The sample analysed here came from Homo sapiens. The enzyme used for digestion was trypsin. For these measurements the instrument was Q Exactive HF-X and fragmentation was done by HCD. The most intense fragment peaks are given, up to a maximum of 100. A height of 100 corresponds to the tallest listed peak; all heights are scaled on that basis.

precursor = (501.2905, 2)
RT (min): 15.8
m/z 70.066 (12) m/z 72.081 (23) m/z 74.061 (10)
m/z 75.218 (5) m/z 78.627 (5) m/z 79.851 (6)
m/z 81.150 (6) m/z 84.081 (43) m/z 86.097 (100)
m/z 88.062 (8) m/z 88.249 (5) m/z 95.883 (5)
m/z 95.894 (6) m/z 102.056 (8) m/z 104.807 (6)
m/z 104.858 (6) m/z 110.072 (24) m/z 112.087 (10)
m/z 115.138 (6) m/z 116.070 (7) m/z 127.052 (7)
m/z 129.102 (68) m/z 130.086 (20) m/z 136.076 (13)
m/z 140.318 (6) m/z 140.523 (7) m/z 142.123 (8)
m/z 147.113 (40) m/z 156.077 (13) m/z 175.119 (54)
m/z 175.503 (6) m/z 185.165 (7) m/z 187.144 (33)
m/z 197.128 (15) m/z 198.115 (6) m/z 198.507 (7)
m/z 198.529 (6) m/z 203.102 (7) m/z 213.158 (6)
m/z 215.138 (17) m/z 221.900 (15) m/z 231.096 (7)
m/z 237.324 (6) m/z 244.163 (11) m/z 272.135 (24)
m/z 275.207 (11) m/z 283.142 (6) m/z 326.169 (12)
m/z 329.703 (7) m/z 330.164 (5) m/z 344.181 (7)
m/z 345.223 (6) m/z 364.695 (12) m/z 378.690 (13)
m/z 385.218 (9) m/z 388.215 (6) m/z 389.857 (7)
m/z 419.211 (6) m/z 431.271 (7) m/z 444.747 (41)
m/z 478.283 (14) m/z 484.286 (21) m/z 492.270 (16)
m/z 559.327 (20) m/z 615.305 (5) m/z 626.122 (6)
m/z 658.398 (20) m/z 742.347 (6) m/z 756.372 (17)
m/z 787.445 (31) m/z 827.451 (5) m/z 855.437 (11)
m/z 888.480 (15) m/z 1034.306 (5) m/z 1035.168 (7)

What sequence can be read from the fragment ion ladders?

At charge 2+, a precursor m/z of 501.2905 gives a neutral mass of 1000.566 Da.

y series from the C-terminal end, starting value H2O + H+ (19.018):
y1 175.119: +156.101 = R
y3 431.271: +256.152 = a mass that would fit K + Q
y4 559.327: +128.056 = Q
y5 658.398: +99.071 = V
y6 787.445: +129.047 = E
y7 888.480: +101.035 = T
Step from the last y ion to MH+: 113.09 = L/I

b ions in order from the N-terminus, measured from a proton (1.007):
b2 215.138: +214.131 = a mass that would fit L/I + T
b3 344.181: +129.043 = E
b(n) 827.451: +483.270 = an open gap
From the last b ion up to MH+ less water: 156.11 = R

These singly charged ions give only part of the sequence: LTEVQ[256.152 Da]R. Mass does not tell L from I, so L stands for either.

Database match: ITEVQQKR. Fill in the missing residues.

Gap 256.152 -> QK (256.154)
The peptide's calculated mass is 1000.567 Da.

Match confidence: 0.99
Ions assigned: 175.119 is y1; 431.271 is y3; 559.327 is y4; 658.398 is y5; 329.703 is y5(2+); 787.445 is y6; 888.480 is y7; 444.747 is y7(2+); 215.138 is b2; 344.181 is b3; 827.451 is b7; 385.218 is y6-H2O(2+); 197.128 is b2-H2O; 326.169 is b3-H2O; 187.144 is a2; 330.164 is int TEV; 484.286 is int VQQK; 72.081 is immonium V; 74.061 is immonium T; 84.081 is immonium K-NH3; 86.097 is immonium L/I; 102.056 is immonium E; 112.087 is immonium R-NH3